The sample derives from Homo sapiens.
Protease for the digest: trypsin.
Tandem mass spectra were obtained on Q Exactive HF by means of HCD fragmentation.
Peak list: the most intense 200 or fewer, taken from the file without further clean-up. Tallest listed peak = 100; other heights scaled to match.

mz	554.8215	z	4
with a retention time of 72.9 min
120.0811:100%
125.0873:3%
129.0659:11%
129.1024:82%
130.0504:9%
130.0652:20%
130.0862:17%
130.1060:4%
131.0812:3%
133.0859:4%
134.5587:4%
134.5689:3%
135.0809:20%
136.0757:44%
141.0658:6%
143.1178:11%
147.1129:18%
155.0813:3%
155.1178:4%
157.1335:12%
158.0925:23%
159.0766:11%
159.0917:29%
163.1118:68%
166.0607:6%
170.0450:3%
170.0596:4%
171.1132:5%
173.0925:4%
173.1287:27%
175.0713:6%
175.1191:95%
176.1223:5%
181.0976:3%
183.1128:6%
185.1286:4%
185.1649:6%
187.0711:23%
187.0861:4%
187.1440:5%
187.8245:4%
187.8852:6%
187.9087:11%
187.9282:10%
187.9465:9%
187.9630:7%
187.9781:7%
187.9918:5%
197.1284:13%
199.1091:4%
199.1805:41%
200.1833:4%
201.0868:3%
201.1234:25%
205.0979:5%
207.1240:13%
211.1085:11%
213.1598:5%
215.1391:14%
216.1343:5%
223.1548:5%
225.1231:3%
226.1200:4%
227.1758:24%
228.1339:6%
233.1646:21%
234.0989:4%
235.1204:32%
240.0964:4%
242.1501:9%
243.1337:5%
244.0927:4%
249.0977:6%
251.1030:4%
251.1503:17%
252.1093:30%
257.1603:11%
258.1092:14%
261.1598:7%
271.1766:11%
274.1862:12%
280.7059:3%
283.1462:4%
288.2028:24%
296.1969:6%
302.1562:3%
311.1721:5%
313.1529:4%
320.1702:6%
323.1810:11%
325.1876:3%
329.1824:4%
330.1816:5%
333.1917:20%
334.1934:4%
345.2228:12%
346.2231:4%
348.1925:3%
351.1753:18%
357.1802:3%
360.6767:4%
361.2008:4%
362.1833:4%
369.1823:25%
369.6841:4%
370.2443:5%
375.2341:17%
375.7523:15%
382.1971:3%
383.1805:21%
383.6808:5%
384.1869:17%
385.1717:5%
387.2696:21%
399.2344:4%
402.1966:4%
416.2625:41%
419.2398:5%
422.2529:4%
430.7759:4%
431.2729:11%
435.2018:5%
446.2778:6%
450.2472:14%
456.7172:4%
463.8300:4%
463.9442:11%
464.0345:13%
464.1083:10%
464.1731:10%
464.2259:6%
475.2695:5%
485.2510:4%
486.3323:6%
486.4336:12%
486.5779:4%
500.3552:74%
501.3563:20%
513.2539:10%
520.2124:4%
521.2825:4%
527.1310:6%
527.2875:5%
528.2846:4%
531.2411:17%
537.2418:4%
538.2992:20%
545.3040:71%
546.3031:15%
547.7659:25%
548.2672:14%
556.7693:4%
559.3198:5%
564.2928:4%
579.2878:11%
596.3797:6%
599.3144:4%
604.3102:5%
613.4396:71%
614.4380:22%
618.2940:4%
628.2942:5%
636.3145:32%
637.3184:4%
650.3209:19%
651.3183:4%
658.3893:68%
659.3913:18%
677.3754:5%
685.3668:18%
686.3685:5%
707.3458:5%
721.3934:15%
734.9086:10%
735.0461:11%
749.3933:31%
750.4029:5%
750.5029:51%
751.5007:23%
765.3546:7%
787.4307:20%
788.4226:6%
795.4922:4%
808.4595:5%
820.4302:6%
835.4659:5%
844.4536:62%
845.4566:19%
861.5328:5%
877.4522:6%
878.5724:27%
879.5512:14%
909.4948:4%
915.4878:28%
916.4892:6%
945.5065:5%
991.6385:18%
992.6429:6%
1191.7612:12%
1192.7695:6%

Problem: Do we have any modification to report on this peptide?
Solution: Negative.

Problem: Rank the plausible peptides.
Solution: DSKAEPHFLSILQHLLLVR
Conf.: 0.99
Other candidates: nothing close

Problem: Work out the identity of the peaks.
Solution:
175.1191: y1
274.1862: y2
387.2696: y3
500.3552: y4
613.4396: y5
750.5029: y6
375.7523: y6^2
878.5724: y7
991.6385: y8
1191.7612: y10
596.3797: y10^2
402.1966: b4
531.2411: b5
628.2942: b6
765.3546: b7
383.1805: b7^2
456.7172: b8^2
513.2539: b9^2
556.7693: b10^2
915.4878: b16^2
158.0925: y1-NH3
257.1603: y2-NH3
370.2443: y3-NH3
861.5328: y7-NH3
431.2729: y7-NH3^2
313.1529: b3-H2O
385.1717: b4-NH3
547.7659: b10-H2O^2
604.3102: b11-H2O^2
175.0713: a2
311.1721: internal-KAE-H2O
329.1824: internal-KAE
330.1816: internal-FLS-H2O
348.1925: internal-FLS
435.2018: internal-AEPH
485.2510: internal-HFLS
120.0811: imm F
176.1223: y1 isotope
383.6808: b7^2 isotope
501.3563: y4 isotope
548.2672: b10-H2O^2 isotope
614.4380: y5 isotope
751.5007: y6 isotope
992.6429: y8 isotope
1192.7695: y10 isotope

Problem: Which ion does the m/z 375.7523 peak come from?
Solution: The peak at m/z 375.7523 belongs to y6^2, i.e. the last 6 residues (HLLLVR), charge 2+.

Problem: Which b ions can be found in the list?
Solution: b4, b5, b6, b7, b8, b9, b10 and b16.